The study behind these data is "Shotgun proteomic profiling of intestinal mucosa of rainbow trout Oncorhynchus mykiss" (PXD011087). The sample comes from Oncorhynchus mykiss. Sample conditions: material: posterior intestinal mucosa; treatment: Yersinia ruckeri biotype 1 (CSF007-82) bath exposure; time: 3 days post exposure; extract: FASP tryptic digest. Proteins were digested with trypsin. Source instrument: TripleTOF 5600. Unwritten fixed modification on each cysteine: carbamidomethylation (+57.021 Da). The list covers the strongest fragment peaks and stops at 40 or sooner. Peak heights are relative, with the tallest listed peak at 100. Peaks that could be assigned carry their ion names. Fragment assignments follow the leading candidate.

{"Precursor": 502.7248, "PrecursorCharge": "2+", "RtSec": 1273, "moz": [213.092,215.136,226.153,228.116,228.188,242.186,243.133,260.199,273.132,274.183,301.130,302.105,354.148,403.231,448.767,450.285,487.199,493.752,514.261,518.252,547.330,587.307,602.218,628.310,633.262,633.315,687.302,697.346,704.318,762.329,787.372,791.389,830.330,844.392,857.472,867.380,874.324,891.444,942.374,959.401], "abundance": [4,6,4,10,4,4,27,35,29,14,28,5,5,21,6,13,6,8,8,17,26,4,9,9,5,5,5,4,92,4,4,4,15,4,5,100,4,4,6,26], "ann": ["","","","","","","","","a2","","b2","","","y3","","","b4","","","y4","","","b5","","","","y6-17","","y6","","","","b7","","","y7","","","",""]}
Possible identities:
#1 HYADDLDR (prob. 0.99)
Modifications: none
Cleavages seen: 5 of 7
Neutral mass: 1003.435 Da
Order taken from the database: A3-D4, L6-D7